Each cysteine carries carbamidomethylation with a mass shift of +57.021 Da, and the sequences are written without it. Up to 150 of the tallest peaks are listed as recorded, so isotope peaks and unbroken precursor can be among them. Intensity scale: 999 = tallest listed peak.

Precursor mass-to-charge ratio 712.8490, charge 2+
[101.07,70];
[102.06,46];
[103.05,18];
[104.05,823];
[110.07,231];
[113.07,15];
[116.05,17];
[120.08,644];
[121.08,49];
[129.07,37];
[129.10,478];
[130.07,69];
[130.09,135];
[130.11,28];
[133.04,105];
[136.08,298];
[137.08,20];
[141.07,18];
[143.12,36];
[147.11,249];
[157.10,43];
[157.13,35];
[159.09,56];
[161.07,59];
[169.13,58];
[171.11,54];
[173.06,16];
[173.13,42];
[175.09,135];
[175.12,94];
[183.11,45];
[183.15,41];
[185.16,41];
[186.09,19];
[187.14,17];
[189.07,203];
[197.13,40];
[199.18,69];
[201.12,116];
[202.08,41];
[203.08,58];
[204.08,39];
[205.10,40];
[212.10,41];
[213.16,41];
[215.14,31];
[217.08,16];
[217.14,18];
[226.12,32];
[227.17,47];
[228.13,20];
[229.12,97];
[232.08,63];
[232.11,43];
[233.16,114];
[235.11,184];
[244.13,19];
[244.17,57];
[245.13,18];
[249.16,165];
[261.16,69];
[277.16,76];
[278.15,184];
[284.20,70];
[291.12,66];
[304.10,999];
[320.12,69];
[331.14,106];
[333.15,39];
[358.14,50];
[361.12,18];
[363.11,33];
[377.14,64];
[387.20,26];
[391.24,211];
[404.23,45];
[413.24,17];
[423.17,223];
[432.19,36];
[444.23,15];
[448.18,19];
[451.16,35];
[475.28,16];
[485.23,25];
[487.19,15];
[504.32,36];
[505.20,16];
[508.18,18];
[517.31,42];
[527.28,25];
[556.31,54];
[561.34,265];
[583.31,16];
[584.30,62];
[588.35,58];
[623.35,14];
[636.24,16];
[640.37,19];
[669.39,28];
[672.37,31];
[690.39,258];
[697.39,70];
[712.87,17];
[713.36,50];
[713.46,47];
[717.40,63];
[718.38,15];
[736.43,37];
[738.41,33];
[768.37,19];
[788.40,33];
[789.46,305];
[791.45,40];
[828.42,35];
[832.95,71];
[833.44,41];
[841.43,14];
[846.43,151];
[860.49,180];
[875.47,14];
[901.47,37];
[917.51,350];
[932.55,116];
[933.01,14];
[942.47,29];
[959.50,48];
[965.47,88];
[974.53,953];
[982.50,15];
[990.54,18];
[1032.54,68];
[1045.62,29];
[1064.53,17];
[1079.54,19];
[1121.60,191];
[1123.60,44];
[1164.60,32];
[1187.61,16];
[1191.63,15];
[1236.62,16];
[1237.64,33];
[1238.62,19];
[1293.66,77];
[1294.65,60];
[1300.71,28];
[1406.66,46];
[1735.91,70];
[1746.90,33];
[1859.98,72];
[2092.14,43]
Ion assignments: 147.11 (y1); 278.15 (y2); 391.24 (y3); 504.32 (y4); 561.34 (y5); 690.39 (y6); 789.46 (y7); 860.49 (y8); 917.51 (y9); 974.53 (y10); 1121.60 (y11); 1236.62 (y12); 189.07 (b2); 304.10 (b3); 451.16 (b4); 508.18 (b5); 636.24 (b7); 129.10 (y1-H2O); 130.09 (y1-NH3); 672.37 (y6-H2O); 161.07 (a2); 423.17 (a4); 101.07 (GA-CO internal); 129.07 (GA internal); 143.12 (AV-CO internal); 171.11 (AV internal); 173.06 (GD internal); 186.09 (GGA internal); 199.18 (LL-CO internal); 201.12 (VE-CO internal); 205.10 (FG internal); 217.14 (LM-CO internal); 227.17 (LL internal); 228.13 (GAV internal); 229.12 (VE internal); 245.13 (LM internal); 284.20 (GLL internal); 320.12 (GDF internal); 333.15 (FGGA internal); 377.14 (GDFG internal); 413.24 (EGLL internal); 102.06 (immonium E); 104.05 (immonium M); 120.08 (immonium F); 121.08 (immonium F iso1); 130.11 (y1-H2O iso1)
Putative IDs:
1) MGDFGGAVEGLLMK [0.99]
Modified residues: none
Elemental formula: C62H101N15O19S2
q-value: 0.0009
Protein match: Very long-chain specific acyl-CoA dehydrogenase, mitochondrial (NEMVEDRAFT_v1g226991, A7SA87)
Taxon: Nematostella vectensis
Neutral mass: 1423.683 Da
Order taken from the database: M1-G2

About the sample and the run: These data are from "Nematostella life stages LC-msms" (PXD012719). The specimen is from Nematostella vectensis. Proteins were subjected to digestion with trypsin. Analysis was carried out on Q Exactive. The peak lists were processed by MaxQuant, which moves fragments of known charge to their 1+ m/z.